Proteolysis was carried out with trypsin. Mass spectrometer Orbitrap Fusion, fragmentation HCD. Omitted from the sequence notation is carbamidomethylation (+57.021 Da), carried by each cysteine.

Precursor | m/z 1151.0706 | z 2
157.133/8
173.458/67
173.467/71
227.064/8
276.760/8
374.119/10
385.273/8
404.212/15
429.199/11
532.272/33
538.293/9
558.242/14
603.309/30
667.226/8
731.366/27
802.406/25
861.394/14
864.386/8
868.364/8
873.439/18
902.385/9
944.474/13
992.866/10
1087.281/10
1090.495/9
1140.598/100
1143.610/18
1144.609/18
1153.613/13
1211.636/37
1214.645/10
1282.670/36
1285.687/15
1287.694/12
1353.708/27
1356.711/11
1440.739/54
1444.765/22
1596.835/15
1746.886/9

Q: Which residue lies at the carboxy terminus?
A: Lysine (K).

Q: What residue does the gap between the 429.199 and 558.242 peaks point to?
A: Gap of 129.043 observed, consistent with residue mass 129.043 for glutamate (E).

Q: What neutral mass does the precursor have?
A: The value is 2300.127 Da, the product of (m/z − 1.00728) and 2.

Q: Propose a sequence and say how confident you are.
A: AIEDEFGVSAAAPVAAAGAAGAGAEK
Assignment confidence: very high
Close rivals: none in contention

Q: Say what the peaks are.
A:
- a2+, 157.133
- internal EDE, 374.119
- y4+, 404.212
- b4+, 429.199
- y6+, 532.272
- b5+, 558.242
- y7+, 603.309
- y9+, 731.366
- y10+, 802.406
- b8+, 861.394
- y11+, 873.439
- y12+, 944.474
- b11+, 1090.495
- y14+, 1140.598
- y15+, 1211.636
- y16+, 1282.670
- y17+, 1353.708
- y18+, 1440.739
- y20+, 1596.835

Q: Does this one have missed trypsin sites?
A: None were missed.

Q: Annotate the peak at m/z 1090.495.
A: Ion: b11+. m/z: 1090.495. Corresponds to the first 11 residues (AIEDEFGVSAA), charge 1+.

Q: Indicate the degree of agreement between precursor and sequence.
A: The calculated m/z is 1151.0715, so the error is -0.8 ppm.